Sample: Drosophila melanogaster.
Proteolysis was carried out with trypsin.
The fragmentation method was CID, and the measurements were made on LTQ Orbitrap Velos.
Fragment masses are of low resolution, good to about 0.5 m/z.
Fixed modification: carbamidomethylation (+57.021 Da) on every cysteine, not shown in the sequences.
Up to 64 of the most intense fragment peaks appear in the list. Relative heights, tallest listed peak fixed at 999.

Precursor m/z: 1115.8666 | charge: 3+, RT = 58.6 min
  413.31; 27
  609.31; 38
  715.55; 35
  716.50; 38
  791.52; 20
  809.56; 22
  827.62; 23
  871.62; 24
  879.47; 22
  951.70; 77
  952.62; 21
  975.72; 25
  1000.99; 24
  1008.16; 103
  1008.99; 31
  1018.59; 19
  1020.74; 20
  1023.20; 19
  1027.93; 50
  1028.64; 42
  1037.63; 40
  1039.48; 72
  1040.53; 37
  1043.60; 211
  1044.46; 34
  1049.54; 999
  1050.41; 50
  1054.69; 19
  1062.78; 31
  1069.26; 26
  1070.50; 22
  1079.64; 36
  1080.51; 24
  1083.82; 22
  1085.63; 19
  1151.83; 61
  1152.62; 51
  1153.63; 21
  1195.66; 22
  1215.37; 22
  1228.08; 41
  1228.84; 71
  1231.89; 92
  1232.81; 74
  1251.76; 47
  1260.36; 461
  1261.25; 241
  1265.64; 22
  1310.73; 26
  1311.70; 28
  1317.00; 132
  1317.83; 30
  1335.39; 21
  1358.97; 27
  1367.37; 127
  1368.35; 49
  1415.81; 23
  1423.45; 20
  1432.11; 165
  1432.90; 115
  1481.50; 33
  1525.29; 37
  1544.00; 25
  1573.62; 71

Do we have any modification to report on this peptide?
Yes, report oxidation on M27.

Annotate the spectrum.
| m/z | ion |
|---|---|
| 1039.48 | y9 |
| 1310.73 | y12 |
| 871.62 | y16^2 |
| 951.70 | y17^2 |
| 1008.16 | y18^2 |
| 1151.83 | y21^2 |
| 1231.89 | y22^2 |
| 1260.36 | y23^2 |
| 1317.00 | y24^2 |
| 1432.11 | y26^2 |
| 1481.50 | y27^2 |
| 1049.54 | y29^3 |
| 827.62 | b8 |
| 809.56 | b8-18 |
| 1043.60 | y29-18^3 or y29-17^3 |
| 1367.37 | y25^2 or b26-18^2 |
| 1040.53 | y9+i |

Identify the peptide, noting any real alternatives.
1) SLPSVETLGCTSVICSDKTGTLTTNQM[Oxidation]SVSR, 0.99

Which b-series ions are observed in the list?
b8.

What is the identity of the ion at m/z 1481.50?
m/z 1481.50 corresponds to y27^2, i.e. the last 27 residues (VETLGCTSVICSDKTGTLTTNQMSVSR), charge 2+.